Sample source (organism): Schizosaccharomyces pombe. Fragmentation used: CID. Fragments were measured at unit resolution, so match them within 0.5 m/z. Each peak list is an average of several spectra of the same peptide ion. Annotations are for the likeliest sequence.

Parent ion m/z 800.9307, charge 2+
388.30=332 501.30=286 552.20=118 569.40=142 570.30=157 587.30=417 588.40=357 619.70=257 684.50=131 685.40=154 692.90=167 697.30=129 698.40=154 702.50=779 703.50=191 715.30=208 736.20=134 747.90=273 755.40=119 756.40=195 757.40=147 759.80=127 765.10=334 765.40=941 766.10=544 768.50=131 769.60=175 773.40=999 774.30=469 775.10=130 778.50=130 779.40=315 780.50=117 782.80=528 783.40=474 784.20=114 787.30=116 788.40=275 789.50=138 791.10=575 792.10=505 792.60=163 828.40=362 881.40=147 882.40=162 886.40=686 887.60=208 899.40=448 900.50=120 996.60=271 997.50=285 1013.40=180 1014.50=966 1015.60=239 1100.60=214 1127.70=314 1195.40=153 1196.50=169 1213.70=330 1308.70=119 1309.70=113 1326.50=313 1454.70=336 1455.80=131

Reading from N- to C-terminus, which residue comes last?
Lysine (K)

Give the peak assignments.
388.30 is y3, 501.30 is y4, 569.40 is b5-H2O, 570.30 is b5-NH3 or y5-H2O, 587.30 is b5, 685.40 is y6-NH3, 692.90 is y12++, 697.30 is b6-H2O, 698.40 is b6-NH3, 702.50 is y6, 703.50 is y6 isotope, 715.30 is b6, 755.40 is y7-H2O, 756.40 is y7-NH3, 773.40 is y7, 774.30 is y7 isotope, 828.40 is b7, 881.40 is b8-H2O, 882.40 is b8-NH3, 886.40 is y8, 887.60 is y8 isotope, 899.40 is b8, 900.50 is b8 isotope, 996.60 is y9-H2O or b9-NH3, 997.50 is y9-NH3, 1013.40 is b9, 1014.50 is y9, 1015.60 is y9 isotope, 1100.60 is b10, 1127.70 is y10, 1196.50 is b11-NH3, 1213.70 is b11, 1308.70 is b12-H2O, 1309.70 is b12-H2O isotope, 1326.50 is b12, 1454.70 is b13, 1455.80 is b13 isotope

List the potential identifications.
SEEQIQLANSLLQK 0.99

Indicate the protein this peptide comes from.
Uncharacterized protein C22E12.18 (SPAC22E12.18, Q10368), residues 226 to 239.

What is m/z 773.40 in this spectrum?
The signal at m/z 773.40 corresponds to y7, namely the last 7 residues (ANSLLQK), charge 1+.

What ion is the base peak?
At m/z 773.40: y7, corresponding to the last 7 residues (ANSLLQK), charge 1+.